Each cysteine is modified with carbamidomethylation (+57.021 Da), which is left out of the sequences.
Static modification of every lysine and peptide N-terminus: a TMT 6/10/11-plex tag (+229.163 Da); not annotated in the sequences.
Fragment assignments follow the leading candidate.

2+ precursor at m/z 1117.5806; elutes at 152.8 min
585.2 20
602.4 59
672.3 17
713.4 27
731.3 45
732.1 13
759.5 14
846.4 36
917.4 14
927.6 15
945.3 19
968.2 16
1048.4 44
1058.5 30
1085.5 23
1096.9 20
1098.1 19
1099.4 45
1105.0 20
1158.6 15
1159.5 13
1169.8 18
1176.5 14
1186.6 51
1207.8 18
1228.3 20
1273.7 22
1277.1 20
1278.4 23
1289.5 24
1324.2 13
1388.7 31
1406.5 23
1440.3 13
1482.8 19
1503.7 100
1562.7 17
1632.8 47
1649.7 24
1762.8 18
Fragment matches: b11 (1503.7), y3 (602.4), b8 (1186.6), b12 (1632.8), y4 (731.3), y7 (1048.4), y5 (846.4), b10 (1388.7), b7 (1058.5), y4-H2O (713.4), y9 (1289.5), y12 (1649.7), b9 (1273.7), b3 (585.2), y13 (1762.8), y11 (1562.7), b4 (672.3), b6-H2O (927.6), a8 (1158.6), a6 (917.4), b5 (759.5), y8 (1176.5), y4 M+1 (732.1)
Sequence: ELLSSWLQSDDEPEK, probability 99%
Formula: C93[13C]8H158N20[15N]2O34; Theoretical neutral mass: 2233.1520 Da; Error: -2.4 ppm; Matched intensity: 67%; Backbone bonds with an ion: 11 of 14; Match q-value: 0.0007; From protein: Inter-alpha-trypsin inhibitor heavy chain H5 (ITIH5, Q86UX2); Measured neutral mass: 2233.147 Da; Residues the ladder does not order: E1-L2, P13-K15

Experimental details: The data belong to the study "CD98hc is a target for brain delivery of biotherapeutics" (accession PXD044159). The biological material was derived from Homo sapiens. Enzymatic digestion was performed using trypsin. Instrument = Orbitrap Fusion; fragmentation = CID. Fragments were measured at unit resolution, so match them within 0.5 m/z.